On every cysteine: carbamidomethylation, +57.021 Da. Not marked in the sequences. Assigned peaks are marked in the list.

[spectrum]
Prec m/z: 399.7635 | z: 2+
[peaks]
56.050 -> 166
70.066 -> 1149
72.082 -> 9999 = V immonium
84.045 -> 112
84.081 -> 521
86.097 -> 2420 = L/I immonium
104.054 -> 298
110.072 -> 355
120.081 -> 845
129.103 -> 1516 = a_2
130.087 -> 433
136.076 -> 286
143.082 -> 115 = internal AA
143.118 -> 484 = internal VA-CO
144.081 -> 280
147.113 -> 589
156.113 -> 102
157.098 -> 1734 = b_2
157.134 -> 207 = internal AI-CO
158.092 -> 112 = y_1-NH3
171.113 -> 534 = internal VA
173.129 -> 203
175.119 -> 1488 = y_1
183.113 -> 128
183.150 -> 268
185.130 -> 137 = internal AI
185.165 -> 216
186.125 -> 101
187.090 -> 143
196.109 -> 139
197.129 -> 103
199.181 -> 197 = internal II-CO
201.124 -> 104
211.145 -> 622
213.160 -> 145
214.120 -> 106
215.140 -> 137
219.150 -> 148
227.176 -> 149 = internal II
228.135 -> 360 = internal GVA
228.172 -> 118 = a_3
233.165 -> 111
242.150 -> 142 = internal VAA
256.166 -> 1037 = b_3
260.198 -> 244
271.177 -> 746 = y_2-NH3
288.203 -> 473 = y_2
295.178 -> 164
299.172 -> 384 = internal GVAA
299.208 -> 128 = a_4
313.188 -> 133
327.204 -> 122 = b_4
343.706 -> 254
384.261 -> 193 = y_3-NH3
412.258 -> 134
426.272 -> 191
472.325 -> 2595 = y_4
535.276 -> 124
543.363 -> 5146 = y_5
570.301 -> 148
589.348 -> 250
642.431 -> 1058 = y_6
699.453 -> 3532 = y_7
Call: VGVAAIIR
Match confidence: near certain
Explained intensity: 79%; Cleavages seen: 6 of 7

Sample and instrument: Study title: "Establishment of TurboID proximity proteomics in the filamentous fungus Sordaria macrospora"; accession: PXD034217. Species of origin: Sordaria macrospora. Mycelium ground in liquid nitrogen, lysed, SDS-denatured; biotinylated proteins enriched on Strep-Tactin Sepharose, short SDS-PAGE, in-gel trypsin digest, C18 StageTips; nanoLC C18 50 cm, Q Exactive HF, HCD, label-free quantification (MaxQuant). Cleavage enzyme: trypsin. Recorded on Q Exactive HF. Fragment peaks have been charge-reduced to 1+ wherever their charge could be determined.